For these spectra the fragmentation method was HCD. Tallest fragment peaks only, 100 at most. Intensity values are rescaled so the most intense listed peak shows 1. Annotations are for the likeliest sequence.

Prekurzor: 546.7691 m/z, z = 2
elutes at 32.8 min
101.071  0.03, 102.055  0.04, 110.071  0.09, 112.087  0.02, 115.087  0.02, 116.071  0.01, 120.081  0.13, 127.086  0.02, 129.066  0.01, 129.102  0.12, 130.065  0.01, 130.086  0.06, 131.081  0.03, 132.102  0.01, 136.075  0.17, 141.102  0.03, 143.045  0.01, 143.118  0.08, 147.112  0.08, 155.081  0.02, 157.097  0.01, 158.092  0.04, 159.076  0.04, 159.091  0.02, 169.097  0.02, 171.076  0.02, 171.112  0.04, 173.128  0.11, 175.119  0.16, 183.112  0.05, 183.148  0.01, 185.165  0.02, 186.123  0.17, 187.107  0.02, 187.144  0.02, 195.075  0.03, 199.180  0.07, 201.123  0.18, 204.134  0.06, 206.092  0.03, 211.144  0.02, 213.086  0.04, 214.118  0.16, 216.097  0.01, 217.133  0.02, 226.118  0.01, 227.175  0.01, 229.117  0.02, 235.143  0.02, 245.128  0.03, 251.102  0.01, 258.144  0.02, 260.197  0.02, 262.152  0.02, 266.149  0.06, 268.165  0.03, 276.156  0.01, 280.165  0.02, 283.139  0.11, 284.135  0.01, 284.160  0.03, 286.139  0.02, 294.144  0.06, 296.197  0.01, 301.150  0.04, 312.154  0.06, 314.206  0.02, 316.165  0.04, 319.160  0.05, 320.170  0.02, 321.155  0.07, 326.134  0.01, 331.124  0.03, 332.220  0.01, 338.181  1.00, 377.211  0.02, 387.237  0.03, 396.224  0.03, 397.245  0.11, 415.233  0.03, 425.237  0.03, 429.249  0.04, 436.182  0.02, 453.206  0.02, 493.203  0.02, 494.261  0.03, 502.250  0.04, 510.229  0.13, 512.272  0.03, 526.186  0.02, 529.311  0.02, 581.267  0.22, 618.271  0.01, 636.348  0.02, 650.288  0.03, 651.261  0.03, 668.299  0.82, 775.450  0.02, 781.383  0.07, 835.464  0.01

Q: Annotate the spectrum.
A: 175.119 -> y(1)+ +R, 338.181 -> y(2)+ +Y, 453.206 -> y(3)+ +D, 510.229 -> y(4)+ +G, 581.267 -> y(5)+ +A, 668.299 -> y(6)+ +S, 781.383 -> y(7)+ +I, 312.154 -> b(3)+ +[Gln->pyro-Glu]-QSL, 425.237 -> b(4)+ +I, 512.272 -> b(5)+ +S, 158.092 -> y(1)-NH3+, 320.170 -> y(2)-H2O+, 321.155 -> y(2)-NH3+, 436.182 -> y(3)-NH3+, 493.203 -> y(4)-NH3+, 650.288 -> y(6)-H2O+, 294.144 -> b(3)-H2O+, 494.261 -> b(5)-H2O+, 171.076 -> a(2)+, 284.160 -> a(3)+, 397.245 -> a(4)+, 129.066 -> AG internal, 131.081 -> SA-CO internal, 159.076 -> SA internal, 173.128 -> SL-CO internal, 183.112 -> SL-H2O internal, 199.180 -> LI-CO internal, 201.123 -> SL internal, 216.097 -> SAG internal, 227.175 -> LI internal, 296.197 -> SLI-H2O internal, 314.206 -> SLI internal, 331.124 -> SAGD internal, 101.071 -> immonium Q, 112.087 -> immonium R-NH3, 136.075 -> immonium Y

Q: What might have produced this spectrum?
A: [Gln->pyro-Glu]-QSLISAGDYR
Est. probability: 99%
Close rivals: none